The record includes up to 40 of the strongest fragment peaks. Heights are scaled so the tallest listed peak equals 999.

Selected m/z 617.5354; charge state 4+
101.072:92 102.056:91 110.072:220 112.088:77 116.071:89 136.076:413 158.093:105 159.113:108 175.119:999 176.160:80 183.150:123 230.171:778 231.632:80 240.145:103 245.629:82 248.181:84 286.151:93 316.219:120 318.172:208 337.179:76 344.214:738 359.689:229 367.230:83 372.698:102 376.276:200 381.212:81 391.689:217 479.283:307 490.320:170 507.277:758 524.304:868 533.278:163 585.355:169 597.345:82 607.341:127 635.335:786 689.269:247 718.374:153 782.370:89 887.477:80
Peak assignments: 101.072 Imm-Q, 102.056 Imm-E, 112.088 Imm-R-NH3, 136.076 Imm-Y, 158.093 y1-NH3, 175.119 y1, 230.171 whole tag, 286.151 y2-H2O, 316.219 a1, 344.214 b1, 479.283 a2, 507.277 b2, 607.341 a3, 635.335 b3, 718.374 b4-CH4SO, 782.370 b4
Possible peptides:
- [TMT6plex]-NYQM[Oxidation]ASVTSPSLVVEC[Carbamidomethyl]GGER + a calcium ion in place of two protons (+37.947 Da) (site open), 40%
- another sequence or form, 60%

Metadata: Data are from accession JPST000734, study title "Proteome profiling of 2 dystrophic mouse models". Material from Mus musculus was analysed. Experimental condition: strain: C57BL/6 background; material: tibialis anterior muscle; health: mixed: healthy and Duchenne muscular dystrophy models; time: 16 weeks of age; multiplexed genotypes: wild type, mdx, mdx52 (3 mice each); fraction: IEF fraction 57. Peptides were generated by digestion with trypsin. Run on Q Exactive, fragmented with HCD.